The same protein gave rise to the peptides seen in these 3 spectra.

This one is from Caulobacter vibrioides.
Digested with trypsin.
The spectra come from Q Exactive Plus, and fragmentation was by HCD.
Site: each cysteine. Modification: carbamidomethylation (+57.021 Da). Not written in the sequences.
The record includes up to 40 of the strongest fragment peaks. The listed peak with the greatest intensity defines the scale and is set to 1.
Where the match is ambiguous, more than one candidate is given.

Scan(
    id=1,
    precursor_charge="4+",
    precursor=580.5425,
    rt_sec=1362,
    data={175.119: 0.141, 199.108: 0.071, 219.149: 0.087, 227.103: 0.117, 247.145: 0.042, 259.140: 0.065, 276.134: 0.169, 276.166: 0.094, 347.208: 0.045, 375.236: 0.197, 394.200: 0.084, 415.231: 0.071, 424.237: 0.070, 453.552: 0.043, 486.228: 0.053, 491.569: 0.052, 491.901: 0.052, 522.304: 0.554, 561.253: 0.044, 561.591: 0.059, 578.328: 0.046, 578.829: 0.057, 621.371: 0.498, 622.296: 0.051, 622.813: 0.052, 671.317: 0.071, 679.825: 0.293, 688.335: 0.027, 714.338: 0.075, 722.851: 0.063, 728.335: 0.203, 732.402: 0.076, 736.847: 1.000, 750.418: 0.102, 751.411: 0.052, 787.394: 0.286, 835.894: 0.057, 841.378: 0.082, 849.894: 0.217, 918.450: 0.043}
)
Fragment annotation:
ion	m/z
y1	175.119
y2	276.166
y3	375.236
y4	522.304
y5	621.371
y6	750.418
y7 2+	424.237
b11 2+	679.825
b11 3+	453.552
b12 2+	736.847
b12 3+	491.569
b14 2+	849.894
y2-NH3	259.140
y6-H2O	732.402
y7-H2O 2+	415.231
b11-NH3 2+	671.317
b12-NH3 2+	728.335
b14-NH3 2+	841.378
int(PE-CO)	199.108
int(VF-CO)	219.149
int(PE)	227.103
int(VF)	247.145
b12 3+ iso1	491.901
Call: KRFEEQGRPDDNPEVFVTR 0.99

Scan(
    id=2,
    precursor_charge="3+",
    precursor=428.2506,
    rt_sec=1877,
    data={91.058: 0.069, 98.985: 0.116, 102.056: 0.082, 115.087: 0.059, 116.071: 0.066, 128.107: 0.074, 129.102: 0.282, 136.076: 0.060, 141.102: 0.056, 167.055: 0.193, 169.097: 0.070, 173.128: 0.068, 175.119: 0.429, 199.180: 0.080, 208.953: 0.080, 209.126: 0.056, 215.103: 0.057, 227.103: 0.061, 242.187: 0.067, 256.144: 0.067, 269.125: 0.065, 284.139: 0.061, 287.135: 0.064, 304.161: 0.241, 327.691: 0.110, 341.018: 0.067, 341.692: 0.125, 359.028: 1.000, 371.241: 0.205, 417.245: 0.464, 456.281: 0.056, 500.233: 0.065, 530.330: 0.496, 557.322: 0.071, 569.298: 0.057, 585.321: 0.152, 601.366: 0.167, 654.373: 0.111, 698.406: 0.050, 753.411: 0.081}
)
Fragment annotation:
ion	m/z
y1	175.119
y2	304.161
y3	417.245
y3 2+	209.126
y4	530.330
y5	601.366
b2	242.187
b4	456.281
b5	585.321
b6 2+	341.692
b7	753.411
y2-NH3	287.135
int(PA-CO)	141.102
int(PA)	169.097
int(VD)	215.103
int(EP)	227.103
imm. E	102.056
Call: LKVDEPALIER 0.98

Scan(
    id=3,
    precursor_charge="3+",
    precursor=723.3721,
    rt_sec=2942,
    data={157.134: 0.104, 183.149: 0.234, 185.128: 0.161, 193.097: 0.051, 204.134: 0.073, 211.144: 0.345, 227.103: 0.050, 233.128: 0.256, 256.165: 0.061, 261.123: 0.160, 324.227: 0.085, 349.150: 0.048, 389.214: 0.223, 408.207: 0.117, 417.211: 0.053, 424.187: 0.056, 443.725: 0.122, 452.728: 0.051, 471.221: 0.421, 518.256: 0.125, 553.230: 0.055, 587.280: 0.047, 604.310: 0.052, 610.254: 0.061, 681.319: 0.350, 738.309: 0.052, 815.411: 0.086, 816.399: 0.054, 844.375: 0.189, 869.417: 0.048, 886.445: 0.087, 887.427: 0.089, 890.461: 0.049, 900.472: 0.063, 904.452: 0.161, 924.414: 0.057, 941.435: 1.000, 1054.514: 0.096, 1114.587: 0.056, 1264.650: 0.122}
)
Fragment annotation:
ion	m/z
y2	204.134
y4	389.214
y5	518.256
y6	681.319
y7	844.375
y8	941.435
y8 2+	471.221
y9	1054.514
y11	1264.650
b2	185.128
b3	256.165
b6	604.310
b9	904.452
b11	1114.587
y8-NH3	924.414
b6-NH3	587.280
b8-H2O	815.411
b9-H2O	886.445
b9-NH3	887.427
a2	157.134
int(PL-CO)	183.149
int(PL)	211.144
int(PY-CO)	233.128
int(PY)	261.123
int(PLL)	324.227
int(AYN)	349.150
int(PYY)	424.187
int(PYYE)	553.230
int(PYYEG)	610.254
int(PYYEGQ)	738.309
Call: LAAYNAQTAPLLPYYEGQGK 0.99

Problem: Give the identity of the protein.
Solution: Adenylate kinase (adk, B8H4F5).

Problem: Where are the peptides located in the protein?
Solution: LKVDEPALIER (113-123), KRFEEQGRPDDNPEVFVTR (126-144), LAAYNAQTAPLLPYYEGQGK (145-164).

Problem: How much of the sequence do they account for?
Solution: 50 of 191 residues; coverage 26%.